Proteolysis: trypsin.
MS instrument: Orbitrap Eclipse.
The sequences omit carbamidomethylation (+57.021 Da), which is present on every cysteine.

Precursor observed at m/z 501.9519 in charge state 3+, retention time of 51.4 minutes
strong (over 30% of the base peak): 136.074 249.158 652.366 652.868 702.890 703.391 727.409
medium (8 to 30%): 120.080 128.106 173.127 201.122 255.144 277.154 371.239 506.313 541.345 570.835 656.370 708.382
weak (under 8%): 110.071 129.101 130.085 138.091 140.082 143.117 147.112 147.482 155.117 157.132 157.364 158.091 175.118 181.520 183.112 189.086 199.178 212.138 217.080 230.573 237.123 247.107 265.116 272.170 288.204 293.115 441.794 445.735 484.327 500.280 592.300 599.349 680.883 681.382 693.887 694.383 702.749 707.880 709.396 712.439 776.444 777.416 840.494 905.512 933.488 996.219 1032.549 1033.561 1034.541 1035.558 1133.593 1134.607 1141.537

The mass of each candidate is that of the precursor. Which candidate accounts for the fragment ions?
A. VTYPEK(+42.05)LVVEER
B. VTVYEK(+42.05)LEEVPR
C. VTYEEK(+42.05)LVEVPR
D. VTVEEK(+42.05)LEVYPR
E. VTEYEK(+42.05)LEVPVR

VTYEEK(+42.05)LVEVPR, listed as C. The counts of b and y ions that match are 5 for A, 9 for B, 14 for C, 6 for D and 12 for E.

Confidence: 90%
Labelled peaks: 136.074 -> Y immonium; 158.091 -> y1-NH3; 173.127 -> a2; 175.118 -> y1; 183.112 -> b2-H2O; 201.122 -> b2; 237.123 -> int(TY-CO); 247.107 -> int(TY-H2O); 255.144 -> y2-NH3; 265.116 -> int(TY); 272.170 -> y2; 293.115 -> int(YE); 371.239 -> y3; 441.794 -> y7++; 500.280 -> y4; 506.313 -> y8++; 570.835 -> y9++; 592.300 -> int(YEEK(+42.05)); 599.349 -> y5; 652.366 -> y10++; 652.868 -> y10++ isotope; 656.370 -> b11-H2O++; 693.887 -> y11-H2O++; 694.383 -> y11-NH3++; 702.890 -> y11++; 703.391 -> y11++ isotope; 712.439 -> y6; 905.512 -> b7; 1133.593 -> b9